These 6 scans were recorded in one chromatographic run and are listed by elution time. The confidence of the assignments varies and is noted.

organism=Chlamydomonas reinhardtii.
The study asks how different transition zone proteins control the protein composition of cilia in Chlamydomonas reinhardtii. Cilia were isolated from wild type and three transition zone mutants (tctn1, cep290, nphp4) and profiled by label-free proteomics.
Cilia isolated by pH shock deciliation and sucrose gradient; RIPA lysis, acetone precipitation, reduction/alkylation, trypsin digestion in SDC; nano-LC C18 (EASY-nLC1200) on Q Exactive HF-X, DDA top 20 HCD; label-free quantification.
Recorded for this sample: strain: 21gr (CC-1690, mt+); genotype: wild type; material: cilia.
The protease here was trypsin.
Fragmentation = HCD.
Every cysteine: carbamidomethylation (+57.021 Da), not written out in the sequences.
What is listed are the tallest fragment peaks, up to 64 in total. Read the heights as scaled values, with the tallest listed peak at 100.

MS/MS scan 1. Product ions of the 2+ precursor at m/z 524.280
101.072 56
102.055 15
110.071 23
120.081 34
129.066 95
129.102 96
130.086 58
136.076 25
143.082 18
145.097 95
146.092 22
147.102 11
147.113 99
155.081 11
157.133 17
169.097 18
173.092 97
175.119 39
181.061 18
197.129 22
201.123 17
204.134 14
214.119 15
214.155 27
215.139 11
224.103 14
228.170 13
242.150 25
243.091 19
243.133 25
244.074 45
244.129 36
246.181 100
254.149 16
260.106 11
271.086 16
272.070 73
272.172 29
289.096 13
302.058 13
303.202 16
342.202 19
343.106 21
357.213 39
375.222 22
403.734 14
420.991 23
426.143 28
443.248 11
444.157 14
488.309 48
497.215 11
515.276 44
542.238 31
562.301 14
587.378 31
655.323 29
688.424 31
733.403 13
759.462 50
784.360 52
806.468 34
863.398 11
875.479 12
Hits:
  TAAAAVMQ[Deamidated]VGK (confidence 50%)
  something else (confidence 50%)
Peak annotations: [(147.113, "y1"), (204.134, "y2"), (303.202, "y3"), (173.092, "b2"), (244.129, "b3"), (129.102, "y1-H2O"), (130.086, "y1-NH3"), (155.081, "b2-H2O"), (145.097, "a2"), (515.276, "parent-H2O^2+"), (214.119, "int. AAA"), (242.150, "int. AAV")]

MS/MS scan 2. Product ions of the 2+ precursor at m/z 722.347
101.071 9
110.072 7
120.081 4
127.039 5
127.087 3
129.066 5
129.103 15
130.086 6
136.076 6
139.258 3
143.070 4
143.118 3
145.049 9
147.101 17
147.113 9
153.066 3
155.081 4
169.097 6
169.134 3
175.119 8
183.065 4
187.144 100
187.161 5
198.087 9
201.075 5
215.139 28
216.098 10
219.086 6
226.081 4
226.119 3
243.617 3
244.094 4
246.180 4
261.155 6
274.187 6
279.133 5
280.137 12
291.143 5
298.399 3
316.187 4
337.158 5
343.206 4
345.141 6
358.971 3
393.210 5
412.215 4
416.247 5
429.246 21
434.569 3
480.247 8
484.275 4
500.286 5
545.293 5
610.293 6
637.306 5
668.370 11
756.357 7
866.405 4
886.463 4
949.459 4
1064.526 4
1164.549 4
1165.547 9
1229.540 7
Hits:
  TITNEQFESM[Oxidation]VK with an M+1 precursor (confidence 98%)
Mods: oxidation on M10; Explained intensity: 48%; From protein: EF-hand domain-containing protein (CHLRE_01g034550v5, A0A2K3E6Z0); Residues the ladder does not order: T1-I2, N4-Q6, F7-E8
Peak annotations: [(147.113, "y1"), (246.180, "y2"), (393.210, "y3"), (480.247, "y4"), (756.357, "y6"), (215.139, "b2"), (316.187, "b3"), (129.103, "y1-H2O"), (130.086, "y1-NH3"), (416.247, "y4-CH4SO"), (545.293, "y5-CH4SO"), (866.405, "y7-H2O"), (949.459, "y8-CH4SO"), (1164.549, "y10-CH4SO"), (412.215, "b4-H2O"), (187.144, "a2"), (345.141, "int. TNE"), (101.071, "imm(Q)"), (120.081, "imm(F)"), (1165.547, "y10-CH4SO isotope")]

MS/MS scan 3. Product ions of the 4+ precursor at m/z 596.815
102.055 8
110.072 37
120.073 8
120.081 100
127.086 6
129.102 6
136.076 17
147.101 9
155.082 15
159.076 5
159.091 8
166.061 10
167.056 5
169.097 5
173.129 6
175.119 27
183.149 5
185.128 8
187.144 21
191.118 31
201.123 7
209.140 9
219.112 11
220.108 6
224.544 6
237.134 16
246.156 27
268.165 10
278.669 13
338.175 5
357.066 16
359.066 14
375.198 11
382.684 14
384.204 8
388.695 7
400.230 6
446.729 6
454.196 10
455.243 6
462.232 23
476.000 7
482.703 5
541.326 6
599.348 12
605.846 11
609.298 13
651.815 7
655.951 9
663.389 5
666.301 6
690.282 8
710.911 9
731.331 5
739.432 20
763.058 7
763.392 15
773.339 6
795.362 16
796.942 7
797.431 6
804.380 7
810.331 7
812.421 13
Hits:
  PGSRPCHDGPIEALLLDRPAGR (confidence 90%)
Mods: only the fixed ones; Explained intensity: 27%; Residues the ladder does not order: S3-H7, P10-I11, A13-D17, P19-G21
Peak annotations: [(175.119, "y1"), (400.230, "y4"), (278.669, "y5^2+"), (541.326, "y10^2+"), (605.846, "y11^2+"), (710.911, "y13^2+"), (739.432, "y14^2+"), (796.942, "y15^2+"), (763.058, "y21^3+"), (155.082, "b2"), (454.196, "b8^2+"), (482.703, "b9^2+"), (127.086, "a2"), (268.165, "int. GPI"), (102.055, "imm(E)"), (110.072, "imm(H)"), (763.392, "y21^3+ isotope")]

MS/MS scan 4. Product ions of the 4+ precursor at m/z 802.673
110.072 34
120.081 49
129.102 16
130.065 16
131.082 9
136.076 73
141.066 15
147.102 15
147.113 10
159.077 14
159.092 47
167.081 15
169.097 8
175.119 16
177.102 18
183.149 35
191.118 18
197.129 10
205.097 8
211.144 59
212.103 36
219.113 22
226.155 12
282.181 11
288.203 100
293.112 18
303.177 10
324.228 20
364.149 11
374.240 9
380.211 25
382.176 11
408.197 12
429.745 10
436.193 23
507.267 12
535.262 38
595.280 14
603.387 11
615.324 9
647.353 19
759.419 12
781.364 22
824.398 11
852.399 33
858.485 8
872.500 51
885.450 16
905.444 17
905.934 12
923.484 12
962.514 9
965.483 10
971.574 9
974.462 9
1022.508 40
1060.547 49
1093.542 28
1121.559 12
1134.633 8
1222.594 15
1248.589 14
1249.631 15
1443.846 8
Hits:
  ASAPLLPSNHVPTITTYGHDYVPKPFDLR with an M+1 precursor (confidence 85%)
  something else (confidence 15%)
Mods: none; Explained intensity: 44%; From protein: Uncharacterized protein (CHLRE_17g724400v5, A8J6L0); Residues the ladder does not order: A1-S2, A3-L6, P7-V11, P12-D20, P23-K24, P25-D27
Peak annotations: [(175.119, "y1"), (288.203, "y2"), (647.353, "y5"), (872.500, "y7"), (971.574, "y8"), (1134.633, "y9"), (1060.547, "y18^2+"), (885.450, "y23^3+"), (159.077, "b2"), (141.066, "b2-H2O"), (212.103, "b3-H2O"), (131.082, "a2"), (282.181, "int. APL"), (324.228, "int. PLL"), (436.193, "int. PSNH"), (535.262, "int. PSNHV"), (110.072, "imm(H)"), (120.081, "imm(F)"), (136.076, "imm(Y)")]

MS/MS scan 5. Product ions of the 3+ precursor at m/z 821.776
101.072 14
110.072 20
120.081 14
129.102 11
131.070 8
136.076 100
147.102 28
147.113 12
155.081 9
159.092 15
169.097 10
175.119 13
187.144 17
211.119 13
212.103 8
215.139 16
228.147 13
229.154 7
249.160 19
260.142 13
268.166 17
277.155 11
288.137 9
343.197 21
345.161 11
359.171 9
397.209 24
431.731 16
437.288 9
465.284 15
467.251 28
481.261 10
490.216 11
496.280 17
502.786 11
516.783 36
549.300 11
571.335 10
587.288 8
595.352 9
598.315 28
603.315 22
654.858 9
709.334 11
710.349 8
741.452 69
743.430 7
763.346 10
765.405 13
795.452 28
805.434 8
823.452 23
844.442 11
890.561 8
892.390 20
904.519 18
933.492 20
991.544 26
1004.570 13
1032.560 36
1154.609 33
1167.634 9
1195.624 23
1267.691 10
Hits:
  ARPGPASAGPAVYIYSYPGLEVVK with an M+1 precursor (confidence 90%)
Mods: none; Explained intensity: 59%; Residues the ladder does not order: A1-R2, P3-G9, P18-V23
Peak annotations: [(147.113, "y1"), (741.452, "y7"), (904.519, "y8"), (991.544, "y9"), (496.280, "y9^2+"), (1154.609, "y10"), (1267.691, "y11"), (228.147, "b2"), (765.405, "b9"), (431.731, "b10^2+"), (933.492, "b11"), (467.251, "b11^2+"), (1032.560, "b12"), (516.783, "b12^2+"), (1195.624, "b13"), (598.315, "b13^2+"), (654.858, "b14^2+"), (129.102, "y1-H2O"), (229.154, "y2-NH3"), (211.119, "b2-NH3"), (844.442, "b10-H2O"), (1004.570, "a12"), (1167.634, "a13"), (155.081, "int. PG"), (169.097, "int. PA"), (249.160, "int. YI-CO"), (268.166, "int. PAV"), (277.155, "int. YI"), (397.209, "int. PGLE"), (136.076, "imm(Y)")]

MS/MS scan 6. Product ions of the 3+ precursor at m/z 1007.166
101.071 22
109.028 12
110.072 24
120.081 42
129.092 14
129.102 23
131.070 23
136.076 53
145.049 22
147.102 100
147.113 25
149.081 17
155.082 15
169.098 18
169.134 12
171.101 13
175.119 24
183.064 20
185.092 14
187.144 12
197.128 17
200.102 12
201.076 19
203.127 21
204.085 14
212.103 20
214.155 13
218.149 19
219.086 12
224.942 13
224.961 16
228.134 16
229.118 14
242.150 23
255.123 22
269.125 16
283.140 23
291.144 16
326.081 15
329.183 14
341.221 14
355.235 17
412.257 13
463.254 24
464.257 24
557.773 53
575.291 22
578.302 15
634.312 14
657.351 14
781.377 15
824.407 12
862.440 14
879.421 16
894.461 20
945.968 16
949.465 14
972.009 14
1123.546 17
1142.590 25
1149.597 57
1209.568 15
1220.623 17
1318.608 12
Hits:
  GLPGNTPSALQSPGAGTYEAPSALFNQASSK with an M+1 precursor (confidence 50%)
  GLPGN[Deamidated]TPSALQSPGAGTYEAPSALFNQASSK (confidence 5%)
  something else (confidence 45%)
Peak annotations (top candidate): [(147.113, "y1"), (634.312, "y6"), (781.377, "y7"), (894.461, "y8"), (1149.597, "y11"), (575.291, "y11^2+"), (1220.623, "b13"), (129.102, "y1-H2O"), (269.125, "int. PGN"), (283.140, "int. PGAG"), (101.071, "imm(Q)"), (120.081, "imm(F)"), (136.076, "imm(Y)")]